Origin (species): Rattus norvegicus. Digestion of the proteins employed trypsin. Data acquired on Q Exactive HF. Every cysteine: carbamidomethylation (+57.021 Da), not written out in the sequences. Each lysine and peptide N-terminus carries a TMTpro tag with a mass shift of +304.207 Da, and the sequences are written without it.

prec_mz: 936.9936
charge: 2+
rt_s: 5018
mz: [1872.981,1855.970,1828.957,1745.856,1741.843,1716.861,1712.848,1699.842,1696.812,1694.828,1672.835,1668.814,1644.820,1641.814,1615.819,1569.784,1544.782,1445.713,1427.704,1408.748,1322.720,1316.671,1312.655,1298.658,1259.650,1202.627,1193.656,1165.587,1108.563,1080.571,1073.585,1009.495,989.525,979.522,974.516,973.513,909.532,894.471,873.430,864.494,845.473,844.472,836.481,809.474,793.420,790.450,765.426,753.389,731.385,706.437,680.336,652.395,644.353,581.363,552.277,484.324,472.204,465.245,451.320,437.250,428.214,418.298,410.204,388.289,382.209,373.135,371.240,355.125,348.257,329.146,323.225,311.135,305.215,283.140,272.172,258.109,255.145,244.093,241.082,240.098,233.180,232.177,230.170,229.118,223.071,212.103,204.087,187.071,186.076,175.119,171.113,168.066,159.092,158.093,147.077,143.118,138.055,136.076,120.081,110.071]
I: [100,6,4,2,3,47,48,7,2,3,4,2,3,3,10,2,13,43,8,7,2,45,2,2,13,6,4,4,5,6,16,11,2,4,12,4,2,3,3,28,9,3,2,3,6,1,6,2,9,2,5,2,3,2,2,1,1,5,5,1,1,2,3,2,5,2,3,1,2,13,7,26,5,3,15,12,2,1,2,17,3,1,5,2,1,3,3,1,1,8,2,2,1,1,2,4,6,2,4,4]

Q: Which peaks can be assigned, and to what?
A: y1+ +R = 175.119 | y7+ = 765.426 | y8+ +V = 864.494 | y9+ +D = 979.522 | y10+ +T = 1080.571 | y11+ +L = 1193.656 | y13+ +SQ = 1408.748 | b1+ +C = 465.245 | b2+ +S = 552.277 | b3+ +Q = 680.336 | b4+ +L = 793.420 | b5+ +T = 894.471 | b6+ +D = 1009.495 | b7+ +V = 1108.563 | b8+ +G = 1165.587 | b9+ +F = 1312.655 | y1-NH3+ = 158.093 | a1+ = 437.250 | precursor+ = 1872.981 | Imm-F = 120.081 | tag ion = 305.215

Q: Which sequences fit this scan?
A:
1. CSQLTDVGFTTLAR - 0.99